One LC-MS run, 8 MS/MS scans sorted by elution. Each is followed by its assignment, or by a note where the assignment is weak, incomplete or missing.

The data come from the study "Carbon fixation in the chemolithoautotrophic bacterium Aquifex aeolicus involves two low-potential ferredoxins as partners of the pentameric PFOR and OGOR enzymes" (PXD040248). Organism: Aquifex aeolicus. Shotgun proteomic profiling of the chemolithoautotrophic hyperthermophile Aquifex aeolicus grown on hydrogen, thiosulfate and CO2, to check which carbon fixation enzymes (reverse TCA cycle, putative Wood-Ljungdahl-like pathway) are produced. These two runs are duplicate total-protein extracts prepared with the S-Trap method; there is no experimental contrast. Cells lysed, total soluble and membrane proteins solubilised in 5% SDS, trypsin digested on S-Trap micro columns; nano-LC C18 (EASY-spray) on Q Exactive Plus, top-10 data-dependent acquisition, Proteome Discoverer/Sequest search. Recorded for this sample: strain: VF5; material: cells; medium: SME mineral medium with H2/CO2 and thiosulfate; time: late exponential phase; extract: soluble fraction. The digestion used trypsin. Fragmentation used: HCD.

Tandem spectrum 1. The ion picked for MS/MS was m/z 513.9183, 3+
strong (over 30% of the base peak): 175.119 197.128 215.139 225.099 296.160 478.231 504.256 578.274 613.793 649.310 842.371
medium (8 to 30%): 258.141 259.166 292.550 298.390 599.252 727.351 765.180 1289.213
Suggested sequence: EIAAAEIDKD[+57.0215]DHR [speculative] / EIAAAEIDKDD[+57.0215]HR [speculative] / EIAAAEIDKDDH[+57.0215]R [speculative]
Explained peaks under the best match: 175.119 y(1) | 215.139 a(2) | 296.160 b(3)-H2O | 478.231 y(7)++ | 578.274 y(9)++ | 599.252 y(4) | 613.793 y(10)++ | 649.310 y(11)++ | 727.351 y(5) | 842.371 y(6)

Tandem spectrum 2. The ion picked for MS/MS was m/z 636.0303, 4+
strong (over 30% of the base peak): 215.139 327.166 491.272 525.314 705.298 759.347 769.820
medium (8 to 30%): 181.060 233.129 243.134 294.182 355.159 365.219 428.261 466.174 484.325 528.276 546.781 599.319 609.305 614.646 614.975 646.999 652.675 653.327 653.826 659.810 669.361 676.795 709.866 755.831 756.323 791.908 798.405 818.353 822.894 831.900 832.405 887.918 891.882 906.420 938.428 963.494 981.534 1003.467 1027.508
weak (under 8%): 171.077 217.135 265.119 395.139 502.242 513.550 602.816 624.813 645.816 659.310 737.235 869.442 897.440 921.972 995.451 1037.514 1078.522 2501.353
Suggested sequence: unknown

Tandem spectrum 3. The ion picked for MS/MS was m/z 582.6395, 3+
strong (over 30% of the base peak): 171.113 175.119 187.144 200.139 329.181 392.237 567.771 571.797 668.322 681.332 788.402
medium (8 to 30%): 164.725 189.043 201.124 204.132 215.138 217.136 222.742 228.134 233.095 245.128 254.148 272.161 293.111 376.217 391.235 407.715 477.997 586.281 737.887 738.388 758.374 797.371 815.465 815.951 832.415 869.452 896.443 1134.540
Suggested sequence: no reliable match

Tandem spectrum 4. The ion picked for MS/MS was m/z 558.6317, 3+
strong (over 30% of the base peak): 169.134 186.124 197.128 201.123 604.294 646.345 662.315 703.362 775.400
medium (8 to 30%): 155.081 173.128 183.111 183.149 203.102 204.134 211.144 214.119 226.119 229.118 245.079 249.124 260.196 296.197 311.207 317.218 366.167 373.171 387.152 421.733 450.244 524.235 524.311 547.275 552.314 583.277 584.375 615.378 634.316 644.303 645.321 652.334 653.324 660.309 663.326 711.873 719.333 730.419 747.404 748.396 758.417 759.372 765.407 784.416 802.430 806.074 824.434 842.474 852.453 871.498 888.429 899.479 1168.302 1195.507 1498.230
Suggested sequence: KFEEAGIPVVGD[+57.0215]DIK [speculative] / KFEEAGIPVVGDD[+57.0215]IK [speculative] / KFEEAGIPVVGDDIK[+57.0215] [speculative]
Explained peaks under the best match: 260.196 y(2) | 296.197 int PVV | 387.152 int EEAG | 450.244 y(8)++ | 547.275 y(4) | 604.294 y(5) | 634.316 a(6) | 644.303 b(6)-H2O | 662.315 b(6) | 703.362 y(6) | 747.404 a(7) | 775.400 b(7) | 784.416 y(7)-H2O | 802.430 y(7) | 899.479 y(8)

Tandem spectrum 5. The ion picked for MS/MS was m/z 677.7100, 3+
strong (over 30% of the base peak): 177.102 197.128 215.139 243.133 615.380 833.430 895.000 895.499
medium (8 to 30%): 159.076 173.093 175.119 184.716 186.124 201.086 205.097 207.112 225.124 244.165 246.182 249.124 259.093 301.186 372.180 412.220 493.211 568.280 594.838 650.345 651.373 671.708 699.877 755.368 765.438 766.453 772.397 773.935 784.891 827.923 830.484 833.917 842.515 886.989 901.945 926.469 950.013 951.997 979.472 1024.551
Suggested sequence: EIELKD[+57.0215]KFENIGAQLVK [speculative] / EIELKDKFE[+57.0215]NIGAQLVK [speculative] / EIELKDK[+57.0215]FENIGAQLVK [speculative] / EIELK[+57.0215]DKFENIGAQLVK [speculative]
Explained peaks under the best match: 215.139 a(2) | 225.124 b(2)-H2O | 243.133 b(2) | 244.165 y(4)++ | 246.182 y(2) | 372.180 b(3) | 615.380 y(6) | 671.708 p-H2O+++ | 699.877 b(11)-H2O++ | 773.935 y(13)++ | 827.923 b(14)-H2O++ | 830.484 y(14)++ | 842.515 y(8) | 895.000 y(15)++ | 895.499 b(7)-H2O

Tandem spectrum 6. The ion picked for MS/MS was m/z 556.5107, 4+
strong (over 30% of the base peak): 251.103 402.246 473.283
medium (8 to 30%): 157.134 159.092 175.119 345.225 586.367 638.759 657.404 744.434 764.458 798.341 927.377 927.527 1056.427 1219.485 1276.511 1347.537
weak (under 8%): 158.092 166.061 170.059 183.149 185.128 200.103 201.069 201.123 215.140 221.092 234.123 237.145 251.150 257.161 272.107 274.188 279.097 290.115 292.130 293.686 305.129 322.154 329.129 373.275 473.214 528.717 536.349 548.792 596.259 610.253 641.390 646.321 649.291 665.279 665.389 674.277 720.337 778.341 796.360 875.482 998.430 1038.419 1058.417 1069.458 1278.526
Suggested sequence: DYYRAEEEYGAMSAIAGAVR at M+1 [firm]
Intensity explained: 75%
Bonds covered: 15 of 19
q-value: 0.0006
Species: Aquifex aeolicus
Explained peaks: 157.134 int AI-CO | 158.092 y(1)-NH3 | 175.119 y(1) | 185.128 int AI | 200.103 int AGA | 221.092 int YG | 237.145 y(5)++ | 251.103 a(2) | 257.161 y(2)-NH3 | 272.107 int AMS-H2O | 274.188 y(2) | 279.097 b(2) | 290.115 int AMS | 292.130 int YGA | 293.686 y(6)++ | 345.225 y(3) | 402.246 y(4) | 473.283 y(5) | 528.717 b(8)++ | 586.367 y(6) | 610.253 b(9)++ | 638.759 b(10)++ | 657.404 y(7) | 665.279 b(11)-H2O++ | 674.277 b(11)++ | 744.434 y(8) | 798.341 b(6) | 875.482 y(9) | 927.377 b(7) | 1038.419 b(8)-H2O | 1056.427 b(8) | 1219.485 b(9) | 1276.511 b(10) | 1347.537 b(11)

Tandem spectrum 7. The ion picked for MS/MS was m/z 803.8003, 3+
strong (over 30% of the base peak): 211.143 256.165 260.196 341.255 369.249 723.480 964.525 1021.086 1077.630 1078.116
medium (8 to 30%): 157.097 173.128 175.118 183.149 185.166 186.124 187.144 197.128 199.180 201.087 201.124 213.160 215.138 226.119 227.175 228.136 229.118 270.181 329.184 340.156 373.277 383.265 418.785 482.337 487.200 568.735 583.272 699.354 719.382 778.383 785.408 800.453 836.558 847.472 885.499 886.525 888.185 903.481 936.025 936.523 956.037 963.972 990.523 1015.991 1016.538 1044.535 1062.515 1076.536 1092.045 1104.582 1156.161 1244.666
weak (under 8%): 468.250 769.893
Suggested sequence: VGVIIGTGIGGLKD[+57.0215]IEDQTLILK [speculative] / VGVIIGTGIGGLKDIED[+57.0215]QTLILK [speculative] / VGVIIGTGIGGLKDIE[+57.0215]DQTLILK [speculative]
Explained peaks under the best match: 157.097 b(2) | 185.166 int VI-CO | 187.144 y(3)++ | 197.128 int TL-H2O | 199.180 int II-CO | 213.160 int VI | 215.138 int TL | 227.175 int II | 228.136 int GIG | 256.165 b(3) | 260.196 y(2) | 270.181 int GVI | 329.184 int IGTG | 341.255 a(4) | 369.249 b(4) | 373.277 y(3) | 383.265 int GVII | 482.337 b(5) | 800.453 y(14)++ | 885.499 y(16)++ | 903.481 b(18)-NH3++ | 936.025 y(17)++ | 936.523 y(17)++ M+1 | 956.037 y(18)-NH3++ | 964.525 y(18)++ | 1021.086 y(19)++ | 1077.630 y(20)++ | 1244.666 y(10)

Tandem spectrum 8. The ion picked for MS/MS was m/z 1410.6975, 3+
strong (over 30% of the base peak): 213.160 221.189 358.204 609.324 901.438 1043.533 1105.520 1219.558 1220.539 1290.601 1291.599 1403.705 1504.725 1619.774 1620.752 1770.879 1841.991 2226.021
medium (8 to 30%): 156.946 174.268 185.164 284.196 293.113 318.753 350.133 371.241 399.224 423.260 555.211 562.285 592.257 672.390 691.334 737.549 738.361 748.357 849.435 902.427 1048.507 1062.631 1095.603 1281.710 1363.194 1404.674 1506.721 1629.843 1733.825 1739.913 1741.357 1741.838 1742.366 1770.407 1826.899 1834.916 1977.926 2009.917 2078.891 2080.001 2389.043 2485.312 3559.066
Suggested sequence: VLADYEGPVVITEDKVIYFTDELDTLANGFYEGEYIK at M+1 [speculative] / VLADYEGPVVITEDKVIYFTDELDTLAN[+0.9840]GFYEGEYIK [speculative]
Explained peaks under the best match: 185.164 a(2) | 213.160 b(2) | 284.196 b(3) | 293.113 int YE | 350.133 int ADY | 399.224 b(4) | 423.260 y(3) | 562.285 b(5) | 609.324 y(5) | 691.334 b(6) | 738.361 y(6) | 748.357 b(7) | 901.438 y(7) | 1043.533 b(10) | 1048.507 y(8) | 1105.520 y(9) | 1219.558 y(10) | 1290.601 y(11) | 1291.599 y(22)-H2O++ | 1363.194 b(24)++ | 1403.705 y(12) | 1404.674 p-NH3+++ | 1504.725 y(13) | 1619.774 y(14) | 1629.843 b(15) | 1741.357 y(30)++ | 1841.991 b(17)